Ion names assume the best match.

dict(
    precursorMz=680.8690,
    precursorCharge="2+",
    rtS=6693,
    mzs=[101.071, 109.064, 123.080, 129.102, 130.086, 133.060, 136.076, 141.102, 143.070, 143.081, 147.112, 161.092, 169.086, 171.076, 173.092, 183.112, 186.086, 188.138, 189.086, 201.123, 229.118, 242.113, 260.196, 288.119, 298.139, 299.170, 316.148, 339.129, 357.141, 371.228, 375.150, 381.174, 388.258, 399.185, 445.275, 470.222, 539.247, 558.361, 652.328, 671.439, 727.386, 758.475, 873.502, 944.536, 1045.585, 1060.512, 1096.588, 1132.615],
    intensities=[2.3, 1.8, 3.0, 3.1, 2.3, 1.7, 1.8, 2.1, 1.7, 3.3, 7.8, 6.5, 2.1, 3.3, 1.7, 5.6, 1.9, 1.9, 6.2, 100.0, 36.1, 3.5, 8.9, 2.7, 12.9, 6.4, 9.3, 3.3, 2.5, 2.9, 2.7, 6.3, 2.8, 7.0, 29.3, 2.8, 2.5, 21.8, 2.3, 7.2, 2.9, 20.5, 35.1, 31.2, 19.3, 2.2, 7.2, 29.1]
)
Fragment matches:
ion	m/z
y1	147.112
y2	260.196
y3	388.258
y4	445.275
y5	558.361
y6	671.439
y7	758.475
y8	873.502
y9	944.536
y10	1045.585
y11	1132.615
b2	229.118
b3	316.148
y1-H2O	129.102
y1-NH3	130.086
y3-NH3	371.228
b3-H2O	298.139
b4-H2O	399.185
b5-H2O	470.222
a2	201.123
ST-CO internal	161.092
ST-H2O internal	171.076
TA internal	173.092
GQ internal	186.086
ST internal	189.086
TAD internal	288.119
LGQ internal	299.170
STAD internal	375.150
Imm-Q	101.071
Sequence: DLSTADSLLGQLK (0.99)
Mods: none; Error: -0.8 ppm; Bonds covered: 11 of 12; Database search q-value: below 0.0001; Source protein: PCI domain-containing protein (CHLRE_17g708300v5, A0A2K3CPH2); Observed mass: 1359.723 Da; Residues whose order the peaks leave open: D1-L2

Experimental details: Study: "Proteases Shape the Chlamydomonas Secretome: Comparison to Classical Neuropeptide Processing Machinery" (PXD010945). The sample material stems from Chlamydomonas reinhardtii. Sample details: material: soluble secretome of mating gametes; extract: SDS-PAGE gel slice, tryptic digest. Proteolysis: trypsin. Recorded on Orbitrap Fusion.